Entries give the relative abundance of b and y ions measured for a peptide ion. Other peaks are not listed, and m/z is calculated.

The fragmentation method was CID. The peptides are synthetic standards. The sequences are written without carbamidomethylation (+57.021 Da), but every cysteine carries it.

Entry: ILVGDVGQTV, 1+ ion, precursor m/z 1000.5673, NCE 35
326.244/6 = b3
347.193/1 = y3
383.265/3 = b4
404.214/2 = y4
498.292/25 = b5
503.282/16 = y5
597.361/68 = b6
618.309/7 = y6
654.382/23 = b7
675.331/32 = y7
774.399/60 = y8
782.441/100 = b8
883.488/99 = b9
887.483/4 = y9

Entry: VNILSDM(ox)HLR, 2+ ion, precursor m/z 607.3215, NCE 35
175.119/2 = y1
214.119/38 = b2
288.203/7 = y2
327.203/43 = b3
344.166/1 = y5 2+
387.682/2 = y6 2+
425.262/8 = y3
440.287/9 = b4
444.224/11 = y7 2+
463.724/1 = b8 2+
500.766/41 = y8 2+
520.266/1 = b9 2+
527.319/2 = b5
557.787/19 = y9 2+
572.297/20 = y4
642.346/5 = b6
687.324/21 = y5
774.356/100 = y6
789.381/3 = b7
887.440/84 = y7
926.440/8 = b8
1000.524/18 = y8
1039.524/15 = b9
1114.567/1 = y9

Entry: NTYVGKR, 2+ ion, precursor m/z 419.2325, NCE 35
175.119/10 = y1
216.098/25 = b2
230.156/1 = y4 2+
303.214/3 = y2
311.687/22 = y5 2+
332.177/1 = b6 2+
360.235/41 = y3
362.211/43 = y6 2+
379.161/29 = b3
459.304/60 = y4
478.230/8 = b4
535.251/1 = b5
622.367/100 = y5
663.346/1 = b6
723.415/4 = y6

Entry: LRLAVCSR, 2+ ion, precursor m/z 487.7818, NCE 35
175.119/13 = y1
261.129/1 = y4 2+
262.151/7 = y2
270.192/20 = b2
277.195/2 = b5 2+
353.189/2 = y6 2+
357.210/3 = b6 2+
383.277/4 = b3
422.182/32 = y3
431.240/19 = y7 2+
454.314/10 = b4
521.250/20 = y4
553.382/31 = b5
592.287/41 = y5
705.371/100 = y6
713.413/17 = b6
800.445/18 = b7
861.472/1 = y7

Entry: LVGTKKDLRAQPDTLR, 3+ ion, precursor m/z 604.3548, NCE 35
175.119/1 = y1
213.160/1 = b2
270.181/1 = b3
288.203/1 = y2
301.169/1 = y5 2+
314.213/1 = b6 2+
365.198/1 = y6 2+
371.229/1 = b4
389.251/6 = y3
428.269/1 = b8 2+
478.767/1 = y8 2+
499.324/1 = b5
504.278/1 = y4
506.319/1 = b9 2+
535.309/100 = y9 2+
592.823/7 = y10 2+
627.419/1 = b6
654.393/1 = b12 2+
656.870/7 = y11 2+
711.907/7 = b13 2+
720.918/3 = y12 2+
729.389/1 = y6
742.446/23 = b7
762.431/1 = b14 2+
771.442/1 = y13 2+
799.952/24 = y14 2+
800.426/24 = y7
818.973/2 = b15 2+
849.487/1 = y15 2+
855.530/1 = b8
1011.631/1 = b9
1069.611/1 = y9
1210.727/1 = b11
1312.733/1 = y11